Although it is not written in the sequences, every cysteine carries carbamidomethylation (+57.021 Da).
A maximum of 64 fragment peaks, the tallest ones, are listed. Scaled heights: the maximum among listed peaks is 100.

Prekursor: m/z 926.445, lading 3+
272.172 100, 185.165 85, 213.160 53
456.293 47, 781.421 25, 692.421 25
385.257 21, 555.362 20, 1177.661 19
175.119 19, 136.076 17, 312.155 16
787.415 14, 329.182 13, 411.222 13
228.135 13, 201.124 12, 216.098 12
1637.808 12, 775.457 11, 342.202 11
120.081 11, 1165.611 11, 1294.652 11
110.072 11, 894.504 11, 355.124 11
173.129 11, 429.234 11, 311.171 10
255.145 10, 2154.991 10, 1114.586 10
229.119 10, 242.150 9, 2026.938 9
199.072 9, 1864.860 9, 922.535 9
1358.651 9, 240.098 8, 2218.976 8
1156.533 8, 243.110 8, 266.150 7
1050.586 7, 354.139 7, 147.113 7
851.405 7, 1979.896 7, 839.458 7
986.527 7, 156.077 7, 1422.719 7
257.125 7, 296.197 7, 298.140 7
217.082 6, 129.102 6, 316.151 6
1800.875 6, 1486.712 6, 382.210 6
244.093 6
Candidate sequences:
#1 LVESLQQDYSQQEDQFM(ox)HVAIPR (99%)
Mods: oxidation on M17 | Theoretical neutral mass: 2776.3126 Da | Bond coverage: 17 of 22 | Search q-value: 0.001 | Protein: Inactive selenide, water dikinase-like protein (LOC118266429, A0A2H1V151) | Measured neutral mass: 2776.313 Da | Residues whose order the peaks leave open: L1-V2, L5-Q7, S10-Q11, E13-D14
Labelled peaks:
* 110.072 = Imm-H
* 120.081 = Imm-F
* 136.076 = Imm-Y
* 173.129 = internal SL-CO
* 175.119 = y1
* 185.165 = a2
* 199.072 = internal ES-H2O
* 201.124 = internal SL
* 213.160 = b2
* 216.098 = internal SQ
* 217.082 = internal ES
* 229.119 = internal VE
* 242.150 = internal LQ
* 244.093 = internal QD
* 255.145 = y2-NH3
* 257.125 = internal QQ
* 272.172 = y2
* 298.140 = internal VES-H2O
* 311.171 = internal SLQ-H2O
* 316.151 = internal VES
* 329.182 = internal SLQ
* 342.202 = b3
* 385.257 = y3
* 411.222 = b4-H2O
* 429.234 = b4
* 456.293 = y4
* 555.362 = y5
* 692.421 = y6
* 775.457 = y7-CH4SO
* 839.458 = y7
* 851.405 = y14++
* 986.527 = y8
* 1050.586 = y9-CH4SO
* 1114.586 = y9
* 1165.611 = y10-CH4SO
* 1294.652 = y11-CH4SO
* 1358.651 = y11
* 1422.719 = y12-CH4SO
* 1486.712 = y12
* 1637.808 = y14-CH4SO
* 1800.875 = y15-CH4SO
* 1864.860 = y15
* 1979.896 = y16
* 2218.976 = y18-NH3

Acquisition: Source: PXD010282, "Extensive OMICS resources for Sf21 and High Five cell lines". Organisms in this study: Spodoptera frugiperda and Trichoplusia ni. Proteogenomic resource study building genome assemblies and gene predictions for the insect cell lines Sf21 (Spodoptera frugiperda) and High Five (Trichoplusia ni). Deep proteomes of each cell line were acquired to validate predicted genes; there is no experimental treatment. Experimental condition: strain: Sf21; material: cells; extract: tryptic peptides, high pH reversed-phase prefractionated; method: MaxQuant Andromeda peak list, HCD FTMS. Proteins were cut into peptides with trypsin. Fragment m/z values are singly charged equivalents where a charge could be assigned, and as recorded otherwise.